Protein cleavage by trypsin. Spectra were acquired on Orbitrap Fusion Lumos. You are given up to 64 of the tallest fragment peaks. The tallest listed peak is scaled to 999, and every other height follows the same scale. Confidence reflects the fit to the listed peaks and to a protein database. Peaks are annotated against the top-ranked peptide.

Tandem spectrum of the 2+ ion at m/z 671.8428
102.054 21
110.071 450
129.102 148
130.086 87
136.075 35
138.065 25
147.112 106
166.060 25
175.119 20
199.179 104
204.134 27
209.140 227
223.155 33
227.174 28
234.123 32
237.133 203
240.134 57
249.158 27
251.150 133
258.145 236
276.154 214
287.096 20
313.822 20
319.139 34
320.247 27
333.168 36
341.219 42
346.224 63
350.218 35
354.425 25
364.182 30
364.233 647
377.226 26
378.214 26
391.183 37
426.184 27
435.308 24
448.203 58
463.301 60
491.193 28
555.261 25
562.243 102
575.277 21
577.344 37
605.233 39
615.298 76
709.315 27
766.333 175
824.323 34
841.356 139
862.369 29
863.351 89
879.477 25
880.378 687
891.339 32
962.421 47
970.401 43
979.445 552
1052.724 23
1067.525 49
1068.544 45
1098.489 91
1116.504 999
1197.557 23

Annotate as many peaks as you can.
  147.112 y1
  276.154 y2
  391.183 y3
  448.203 y4
  562.243 y5
  709.315 y6
  766.333 y7
  880.378 y8
  979.445 y9
  1116.504 y10
  615.298 y11²⁺
  227.174 b2
  364.233 b3
  463.301 b4
  577.344 b5
  1067.525 b10
  129.102 y1-H2O
  130.086 y1-NH3
  258.145 y2-H2O
  862.369 y8-H2O
  863.351 y8-NH3
  962.421 y9-NH3
  1098.489 y10-H2O
  346.224 b3-H2O
  199.179 a2
  435.308 a4
  209.140 HV-CO internal
  223.155 LH-CO internal
  237.133 HV internal
  251.150 LH internal
  287.096 NGD internal
  319.139 NGF internal
  350.218 LHV internal
  102.054 imm. E
  110.071 imm. H

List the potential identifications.
ILHVNGFNGDEK
Estimated probability: 99%